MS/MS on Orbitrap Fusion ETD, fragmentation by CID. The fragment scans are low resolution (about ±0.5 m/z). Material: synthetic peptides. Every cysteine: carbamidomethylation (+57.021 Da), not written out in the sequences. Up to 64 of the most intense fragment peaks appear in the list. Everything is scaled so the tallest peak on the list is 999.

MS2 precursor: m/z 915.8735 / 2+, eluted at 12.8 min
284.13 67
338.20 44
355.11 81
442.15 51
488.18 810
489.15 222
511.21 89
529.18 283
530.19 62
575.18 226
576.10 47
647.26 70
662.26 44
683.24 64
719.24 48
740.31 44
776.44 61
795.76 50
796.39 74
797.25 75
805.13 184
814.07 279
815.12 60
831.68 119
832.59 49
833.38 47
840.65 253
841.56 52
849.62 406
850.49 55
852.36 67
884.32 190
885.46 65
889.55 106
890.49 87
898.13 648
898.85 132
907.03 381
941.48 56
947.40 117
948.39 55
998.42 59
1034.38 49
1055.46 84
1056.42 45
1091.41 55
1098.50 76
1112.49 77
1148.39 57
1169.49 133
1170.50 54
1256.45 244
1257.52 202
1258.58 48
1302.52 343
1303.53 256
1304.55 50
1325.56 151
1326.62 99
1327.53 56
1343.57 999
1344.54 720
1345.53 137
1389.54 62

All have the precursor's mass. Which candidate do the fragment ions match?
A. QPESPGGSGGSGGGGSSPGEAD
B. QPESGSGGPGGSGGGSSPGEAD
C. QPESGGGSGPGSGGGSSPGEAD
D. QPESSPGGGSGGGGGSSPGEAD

Option D.

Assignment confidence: firm
What each peak is: 338.20 b3-NH3, 355.11 b3, 442.15 b4, 488.18 y5, 489.15 y5 13C, 511.21 b5-H2O, 529.18 b5, 530.19 b5 13C, 575.18 y6, 576.10 y6 13C, 662.26 y7, 683.24 b7, 719.24 y8, 740.31 b8, 776.44 y9, 797.25 b9, 884.32 b10, 885.46 b10 13C, 907.03 prec-H2O²⁺, 941.48 b11, 947.40 y12, 948.39 y12 13C, 998.42 b12, 1034.38 y13, 1055.46 b13, 1056.42 b13 13C, 1091.41 y14, 1112.49 b14, 1148.39 y15, 1169.49 b15, 1170.50 b15 13C, 1256.45 b16, 1257.52 b16 13C, 1302.52 y17, 1303.53 y17 13C, 1325.56 b17-H2O, 1326.62 b17-H2O 13C, 1343.57 b17, 1344.54 b17 13C, 1389.54 y18